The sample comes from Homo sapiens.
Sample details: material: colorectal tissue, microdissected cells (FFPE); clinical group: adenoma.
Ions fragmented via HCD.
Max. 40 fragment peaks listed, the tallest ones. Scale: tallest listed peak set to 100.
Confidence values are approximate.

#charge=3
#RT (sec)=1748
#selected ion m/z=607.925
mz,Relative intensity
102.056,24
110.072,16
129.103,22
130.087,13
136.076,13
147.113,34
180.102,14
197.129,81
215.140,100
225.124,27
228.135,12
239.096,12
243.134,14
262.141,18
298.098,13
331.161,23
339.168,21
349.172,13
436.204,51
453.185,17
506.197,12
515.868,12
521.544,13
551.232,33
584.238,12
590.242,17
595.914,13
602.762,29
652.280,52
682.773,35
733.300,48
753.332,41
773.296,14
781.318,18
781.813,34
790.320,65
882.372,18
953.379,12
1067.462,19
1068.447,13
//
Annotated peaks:
mz,ion
102.056,a1
110.072,Imm-H
129.103,y1-18
130.087,y1-17
147.113,y1
215.140,a2
225.124,b2-18
228.135,internal LN
243.134,b2
262.141,y2
298.098,internal C[Carbamidomethyl]H
331.161,y3-18
339.168,b3-18
349.172,y3
436.204,y4
551.232,y5
602.762,y11^2
652.280,y6
682.773,y12^2
733.300,y13^2
753.332,y7
781.318,y14-18^2
781.813,y14-17^2
790.320,y14^2
882.372,y8
1067.462,y10
Top hit: ELNTC[Carbamidomethyl]HGQETTDSSDK 99%
Mods: carbamidomethylation on C5 | Chemical formula: C70H112N22O33S | Source protein: PIN2/TERF1-interacting telomerase inhibitor 1 (PINX1, Q96BK5) | Order not fixed by the main ion series: E1-L2, G7-Q8